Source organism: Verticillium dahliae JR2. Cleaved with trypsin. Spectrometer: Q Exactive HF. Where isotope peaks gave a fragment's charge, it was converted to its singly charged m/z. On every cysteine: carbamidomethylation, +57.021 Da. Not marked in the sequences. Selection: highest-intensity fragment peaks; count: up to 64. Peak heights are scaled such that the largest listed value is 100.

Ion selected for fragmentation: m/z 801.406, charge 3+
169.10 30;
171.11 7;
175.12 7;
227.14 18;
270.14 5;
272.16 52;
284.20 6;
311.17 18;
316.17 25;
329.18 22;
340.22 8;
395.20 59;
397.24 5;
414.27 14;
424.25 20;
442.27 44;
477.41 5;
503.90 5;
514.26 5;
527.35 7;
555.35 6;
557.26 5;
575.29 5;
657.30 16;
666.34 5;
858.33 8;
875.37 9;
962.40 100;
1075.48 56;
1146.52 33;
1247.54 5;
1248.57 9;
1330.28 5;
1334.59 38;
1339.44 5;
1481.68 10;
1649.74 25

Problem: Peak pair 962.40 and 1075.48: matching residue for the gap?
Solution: The residue matching the gap of 113.08 is leucine or isoleucine (L/I), residue mass 113.08.

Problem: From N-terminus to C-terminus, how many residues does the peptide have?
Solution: Number of residues: 22.

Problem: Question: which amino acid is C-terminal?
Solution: Residue: arginine (R).

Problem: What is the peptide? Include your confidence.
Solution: SALLGIPTPAFSTALSW(diox)FDGYR
Estimated confidence: 85%
Competing matches: none of these 15%

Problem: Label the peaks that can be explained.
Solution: 169.10 internal-PA, 171.11 internal-LG, 175.12 y1, 270.14 internal-TPA, 272.16 b3, 284.20 internal-LLG, 316.17 internal-PAF, 395.20 y3, 414.27 a5, 424.25 b5-H2O, 442.27 b5, 527.35 a6, 555.35 b6, 575.29 internal-PAFSTA, 657.30 y5, 858.33 y6-NH3, 875.37 y6, 962.40 y7, 1075.48 y8, 1146.52 y9, 1334.59 y11, 1481.68 y12, 1649.74 y14

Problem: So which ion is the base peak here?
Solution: Assignment for m/z 962.40: y7, i.e. the last 7 residues (SWFDGYR), charge 1+.

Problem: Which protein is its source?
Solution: 6-phosphogluconate dehydrogenase, decarboxylating (VDGE_04413, A0A444S3I9), residues 443 to 464; it is shared, with other genes numbering 1.

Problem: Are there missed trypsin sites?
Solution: The peptide contains none.

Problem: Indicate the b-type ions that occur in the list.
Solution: b3, b5 and b6.